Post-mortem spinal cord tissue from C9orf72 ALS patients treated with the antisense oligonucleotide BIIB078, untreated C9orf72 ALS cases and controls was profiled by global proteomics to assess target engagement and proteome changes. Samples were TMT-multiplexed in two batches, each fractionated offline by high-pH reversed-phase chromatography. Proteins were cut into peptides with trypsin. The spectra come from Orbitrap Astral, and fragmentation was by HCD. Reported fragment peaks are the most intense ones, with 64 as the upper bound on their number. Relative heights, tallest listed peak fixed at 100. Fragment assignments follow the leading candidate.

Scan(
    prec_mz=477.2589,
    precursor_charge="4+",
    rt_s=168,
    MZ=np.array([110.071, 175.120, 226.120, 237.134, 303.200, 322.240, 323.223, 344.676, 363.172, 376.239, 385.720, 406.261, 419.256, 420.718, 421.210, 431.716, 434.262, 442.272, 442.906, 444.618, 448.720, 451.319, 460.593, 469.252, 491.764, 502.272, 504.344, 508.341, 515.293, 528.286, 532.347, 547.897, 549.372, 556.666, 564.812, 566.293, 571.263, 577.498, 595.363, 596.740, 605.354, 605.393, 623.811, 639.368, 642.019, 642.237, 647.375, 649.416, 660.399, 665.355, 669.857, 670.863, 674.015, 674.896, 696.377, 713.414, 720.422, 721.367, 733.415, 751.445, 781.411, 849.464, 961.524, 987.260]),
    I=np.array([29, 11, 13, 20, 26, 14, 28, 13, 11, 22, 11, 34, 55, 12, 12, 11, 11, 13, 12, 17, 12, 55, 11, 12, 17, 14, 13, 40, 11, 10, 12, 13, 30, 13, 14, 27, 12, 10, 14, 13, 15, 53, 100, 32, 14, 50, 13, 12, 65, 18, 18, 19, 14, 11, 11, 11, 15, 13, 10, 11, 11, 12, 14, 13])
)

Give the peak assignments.
y(3)++: 303.20
b(1): 419.26
y(1): 451.32
a(2): 504.34
y(2): 508.34
b(2): 532.35
y(3): 605.39
y(9)++: 623.81
PQGDED internal: 642.24
b(3): 660.40
y(4): 720.42
y(5): 849.46

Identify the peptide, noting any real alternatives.
* [+304.2071]-NLQPQGDEDPGK[+304.2071] (confident, 99%)

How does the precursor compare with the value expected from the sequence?
Theoretical m/z = 477.2595, thus error = -1.3 ppm.

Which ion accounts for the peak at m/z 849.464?
mz=849.464; ion=y(5); description=the last 5 residues (EDPGK), charge 1+

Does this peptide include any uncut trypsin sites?
No, none.

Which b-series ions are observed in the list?
b1, b2 and b3.